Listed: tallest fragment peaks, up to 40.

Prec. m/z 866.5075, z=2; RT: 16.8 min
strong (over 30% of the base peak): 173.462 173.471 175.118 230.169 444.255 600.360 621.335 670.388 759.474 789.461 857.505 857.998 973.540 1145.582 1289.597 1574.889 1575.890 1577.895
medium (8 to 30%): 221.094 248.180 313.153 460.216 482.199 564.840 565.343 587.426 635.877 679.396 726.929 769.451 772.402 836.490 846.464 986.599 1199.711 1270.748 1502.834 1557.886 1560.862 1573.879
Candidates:
  (tmt)-K(tmt)GN(deam)LNAAAASLSR, probability 0.99
Explained intensity: 54%
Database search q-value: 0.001
Source protein: Putative transporter protein (CTHT_0019260, G0S312)
Species: Chaetomium thermophilum
What each peak is: 175.118 y1; 230.169 intact tag; 444.255 y4-18; 564.840 b7^2+; 565.343 b7^2+ M+1; 587.426 b1; 600.360 b8^2+; 635.877 b9^2+; 670.388 b10-18^2+; 679.396 b10^2+; 726.929 b11-18^2+; 759.474 b3; 857.505 precursor-18^2+; 857.998 precursor-17^2+; 973.540 y10; 986.599 b5; 1145.582 y12; 1199.711 b8; 1270.748 b9; 1557.886 b12

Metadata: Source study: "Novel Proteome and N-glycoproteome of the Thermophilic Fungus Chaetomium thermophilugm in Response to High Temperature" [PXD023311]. The sample under study is from Thermochaetoides thermophila. The digestion used trypsin. MS2 spectra: HCD, acquired on Q Exactive Plus.